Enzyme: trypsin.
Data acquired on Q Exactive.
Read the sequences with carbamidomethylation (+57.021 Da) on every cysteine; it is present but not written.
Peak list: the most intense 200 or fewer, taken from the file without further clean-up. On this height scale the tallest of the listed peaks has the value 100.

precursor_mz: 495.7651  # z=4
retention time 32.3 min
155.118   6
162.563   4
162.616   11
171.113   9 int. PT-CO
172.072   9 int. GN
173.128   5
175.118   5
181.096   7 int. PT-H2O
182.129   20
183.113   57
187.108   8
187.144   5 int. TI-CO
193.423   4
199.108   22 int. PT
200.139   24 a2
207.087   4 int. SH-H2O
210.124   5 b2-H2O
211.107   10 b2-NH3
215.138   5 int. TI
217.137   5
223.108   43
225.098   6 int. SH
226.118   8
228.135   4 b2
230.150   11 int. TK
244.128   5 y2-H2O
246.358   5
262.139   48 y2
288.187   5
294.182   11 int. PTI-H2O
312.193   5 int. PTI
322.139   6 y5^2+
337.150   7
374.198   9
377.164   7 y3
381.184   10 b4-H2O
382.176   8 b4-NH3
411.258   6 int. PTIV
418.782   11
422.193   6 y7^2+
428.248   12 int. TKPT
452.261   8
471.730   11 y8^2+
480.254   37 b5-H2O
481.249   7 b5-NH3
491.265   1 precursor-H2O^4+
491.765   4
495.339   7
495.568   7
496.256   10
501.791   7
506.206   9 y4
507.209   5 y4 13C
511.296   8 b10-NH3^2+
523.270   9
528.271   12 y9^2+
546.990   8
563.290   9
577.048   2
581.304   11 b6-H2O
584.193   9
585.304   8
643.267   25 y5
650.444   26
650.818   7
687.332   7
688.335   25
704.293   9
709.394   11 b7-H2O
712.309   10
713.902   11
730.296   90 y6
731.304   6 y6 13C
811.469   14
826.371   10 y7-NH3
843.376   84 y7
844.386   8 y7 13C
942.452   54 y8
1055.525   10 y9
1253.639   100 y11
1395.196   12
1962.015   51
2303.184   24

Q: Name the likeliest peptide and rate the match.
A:
  QVGNVTKPTIVISHEDDK (confidence 0.99)